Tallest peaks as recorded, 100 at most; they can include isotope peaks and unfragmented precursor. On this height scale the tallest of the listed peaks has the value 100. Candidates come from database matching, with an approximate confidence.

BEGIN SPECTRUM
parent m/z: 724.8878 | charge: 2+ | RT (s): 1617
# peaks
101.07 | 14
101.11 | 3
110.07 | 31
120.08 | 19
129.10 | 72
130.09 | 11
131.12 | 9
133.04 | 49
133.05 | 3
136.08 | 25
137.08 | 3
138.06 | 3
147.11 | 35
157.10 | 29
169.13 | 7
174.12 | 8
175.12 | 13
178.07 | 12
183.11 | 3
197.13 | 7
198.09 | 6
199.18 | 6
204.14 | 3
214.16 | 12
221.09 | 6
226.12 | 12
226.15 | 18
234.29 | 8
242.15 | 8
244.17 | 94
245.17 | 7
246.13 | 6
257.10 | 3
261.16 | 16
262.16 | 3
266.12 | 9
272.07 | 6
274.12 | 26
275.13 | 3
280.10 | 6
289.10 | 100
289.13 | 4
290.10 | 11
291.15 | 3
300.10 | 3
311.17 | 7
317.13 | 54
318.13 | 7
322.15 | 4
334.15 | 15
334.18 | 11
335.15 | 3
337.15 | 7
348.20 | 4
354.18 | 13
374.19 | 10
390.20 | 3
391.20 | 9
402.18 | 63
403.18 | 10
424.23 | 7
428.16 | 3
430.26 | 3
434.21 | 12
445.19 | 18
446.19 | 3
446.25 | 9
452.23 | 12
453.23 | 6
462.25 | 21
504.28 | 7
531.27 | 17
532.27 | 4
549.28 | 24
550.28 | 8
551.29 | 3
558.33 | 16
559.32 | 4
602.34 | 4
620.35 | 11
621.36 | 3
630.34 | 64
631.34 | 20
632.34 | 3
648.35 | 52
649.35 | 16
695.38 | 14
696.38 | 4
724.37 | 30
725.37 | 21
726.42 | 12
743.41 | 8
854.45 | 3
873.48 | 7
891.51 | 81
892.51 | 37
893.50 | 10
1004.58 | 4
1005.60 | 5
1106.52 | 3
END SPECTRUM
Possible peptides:
- [Carbamyl]-LC[Carbamidomethyl]QIPVHGASVPK: 99%
Theoretical neutral mass: 1447.7606 Da; Error: +0.3 ppm; Protein match: Latent-transforming growth factor beta-binding protein 1 (LTBP1, Q14766); Residues: 429-441; Species: Homo sapiens; Observed mass: 1447.761 Da; Residues whose order the peaks leave open: P5-V6, H7-A9, S10-V11
Marked peaks: immonium Q = 101.07 | immonium K = 101.11 | immonium H = 110.07 | a1 = 129.10 | y1-NH3 = 130.09 | immonium C(cam) = 133.04 | y1 = 147.11 | b1 = 157.10 | y2-H2O = 226.15 | y2 = 244.17 | y2 isotope = 245.17 | HGA internal = 266.12 | b2 = 317.13 | b2 isotope = 318.13 | y7++ = 348.20 | C[Carbamidomethyl]QI internal = 402.18 | C[Carbamidomethyl]QI internal isotope = 403.18 | b3-NH3 = 428.16 | y4 = 430.26 | b3 = 445.19 | b3 isotope = 446.19 | y9++ = 446.25 | PVHGA internal = 462.25 | PVHGAS internal = 549.28 | PVHGAS internal isotope = 550.28 | y7 = 695.38 | y9 = 891.51 | y9 isotope = 892.51 | y10 = 1004.58

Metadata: In terms of species, the sample is from Homo sapiens. Sample conditions: material: lung tissue; clinical group: lung squamous cell carcinoma tumor; method: label-free LC-MS/MS, Q Exactive, basic reversed-phase fractionation; fraction: bRPLC fraction 08. The digestion used trypsin. Fragmentation was done with HCD.